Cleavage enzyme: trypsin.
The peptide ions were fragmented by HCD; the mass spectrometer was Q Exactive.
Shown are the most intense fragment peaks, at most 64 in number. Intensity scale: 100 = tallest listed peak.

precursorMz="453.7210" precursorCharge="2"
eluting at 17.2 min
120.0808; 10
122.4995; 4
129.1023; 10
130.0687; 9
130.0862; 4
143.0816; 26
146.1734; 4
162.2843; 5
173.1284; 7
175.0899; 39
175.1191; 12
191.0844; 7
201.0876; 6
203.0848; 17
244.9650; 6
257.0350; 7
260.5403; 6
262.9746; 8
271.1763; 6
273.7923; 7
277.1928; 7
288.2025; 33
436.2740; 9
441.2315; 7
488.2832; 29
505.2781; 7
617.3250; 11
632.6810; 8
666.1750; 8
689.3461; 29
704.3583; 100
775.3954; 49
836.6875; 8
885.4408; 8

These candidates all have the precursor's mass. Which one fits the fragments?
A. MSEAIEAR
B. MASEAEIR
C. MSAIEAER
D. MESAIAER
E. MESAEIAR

It's B: MASEAEIR. Compare the matched b and y ions: 3 for A, 7 for B, 3 for C, 3 for D and 3 for E.

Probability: 0.99
Fragment matches:
- y1, 175.1191
- y2, 288.2025
- y4, 488.2832
- y5, 617.3250
- y6, 704.3583
- y7, 775.3954
- b2, 203.0848
- y2-NH3, 271.1763
- a2, 175.0899
- internal EA, 201.0876